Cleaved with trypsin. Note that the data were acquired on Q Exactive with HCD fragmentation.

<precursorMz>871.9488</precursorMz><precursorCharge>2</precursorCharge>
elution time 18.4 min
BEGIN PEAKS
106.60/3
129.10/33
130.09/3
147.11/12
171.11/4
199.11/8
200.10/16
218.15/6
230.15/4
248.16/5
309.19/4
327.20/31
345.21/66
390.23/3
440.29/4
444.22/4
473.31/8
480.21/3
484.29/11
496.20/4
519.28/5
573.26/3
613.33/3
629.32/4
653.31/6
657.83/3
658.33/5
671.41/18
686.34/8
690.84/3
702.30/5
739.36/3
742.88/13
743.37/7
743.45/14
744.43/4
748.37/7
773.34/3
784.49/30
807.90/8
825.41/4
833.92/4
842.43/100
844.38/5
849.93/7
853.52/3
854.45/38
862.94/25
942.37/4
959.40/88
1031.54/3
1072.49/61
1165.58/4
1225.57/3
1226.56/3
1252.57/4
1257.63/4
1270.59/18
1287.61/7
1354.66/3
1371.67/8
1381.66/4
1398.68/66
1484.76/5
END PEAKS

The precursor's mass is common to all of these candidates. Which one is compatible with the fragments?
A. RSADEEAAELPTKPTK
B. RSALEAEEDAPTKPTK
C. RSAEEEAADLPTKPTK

C, sequence RSAEEEAADLPTKPTK. Count of matched b and y ions: 12 for A, 10 for B and 17 for C.

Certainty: 0.99
Fragment annotation: 129.10 = y1-H2O, 130.09 = y1-NH3, 147.11 = y1, 171.11 = PT-CO internal, 199.11 = PT internal, 230.15 = y2-H2O, 248.16 = y2, 327.20 = y3-H2O, 345.21 = y3, 440.29 = LPTK internal, 444.22 = b4, 473.31 = y4, 480.21 = b9²⁺, 573.26 = b5, 671.41 = y6, 690.84 = b13-H2O²⁺, 702.30 = b6, 739.36 = b14-H2O²⁺, 748.37 = b14²⁺, 773.34 = b7, 784.49 = y7, 844.38 = b8, 862.94 = p-H2O²⁺, 942.37 = b9-NH3, 959.40 = b9, 1072.49 = b10, 1252.57 = b12-H2O, 1270.59 = b12, 1381.66 = b13-NH3, 1398.68 = b13